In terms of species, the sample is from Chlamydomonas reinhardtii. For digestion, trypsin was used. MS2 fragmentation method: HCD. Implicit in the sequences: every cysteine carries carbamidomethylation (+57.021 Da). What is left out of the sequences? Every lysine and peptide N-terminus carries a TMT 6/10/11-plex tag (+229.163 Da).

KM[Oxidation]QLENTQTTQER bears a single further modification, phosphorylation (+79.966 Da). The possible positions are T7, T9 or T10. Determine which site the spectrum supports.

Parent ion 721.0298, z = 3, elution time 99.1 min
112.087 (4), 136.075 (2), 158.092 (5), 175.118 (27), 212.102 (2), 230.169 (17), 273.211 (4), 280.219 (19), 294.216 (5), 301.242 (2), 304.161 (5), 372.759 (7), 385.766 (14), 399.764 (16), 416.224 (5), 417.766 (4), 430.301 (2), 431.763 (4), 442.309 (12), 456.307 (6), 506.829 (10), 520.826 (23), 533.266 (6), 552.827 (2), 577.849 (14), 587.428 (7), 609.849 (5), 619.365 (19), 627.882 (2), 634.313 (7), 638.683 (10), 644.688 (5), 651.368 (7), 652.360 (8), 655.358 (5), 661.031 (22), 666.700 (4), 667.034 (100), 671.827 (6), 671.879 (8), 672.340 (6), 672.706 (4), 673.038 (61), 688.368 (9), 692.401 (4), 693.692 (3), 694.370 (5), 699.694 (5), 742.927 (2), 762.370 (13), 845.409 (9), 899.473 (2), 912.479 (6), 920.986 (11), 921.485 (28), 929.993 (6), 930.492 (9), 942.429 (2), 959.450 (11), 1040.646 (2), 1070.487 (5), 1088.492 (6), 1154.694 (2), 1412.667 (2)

What is seen for y5 at 634.313 and y6 at 762.370 fits T7 and does not fit T9. The ion evidence from y4 at 533.266, y5 at 634.313 and y6 at 762.370 matches a modified T7 and not a modification on T10. The modified residue is T7: KM[Oxidation]QLENT[Phospho]QTTQER.

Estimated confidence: confident
Annotation:
y1 175.118
cleaved tag 230.169
y6 762.370
y8-H3PO4 959.450
y7-H3PO4 845.409
precursor-H3PO4³⁺ 688.368
y5 634.313
b1 587.428
b7-H3PO4²⁺ 651.368
y9-H3PO4 1088.492
y4 533.266
precursor-CH4SO³⁺ 699.694
b1²⁺ 294.216
b6²⁺ 609.849
y2 304.161
y1-NH3 158.092
R-NH3 immonium 112.087
b3²⁺ 431.763
b6-CH4SO 1154.694
b5²⁺ 552.827
b5-CH4SO 1040.646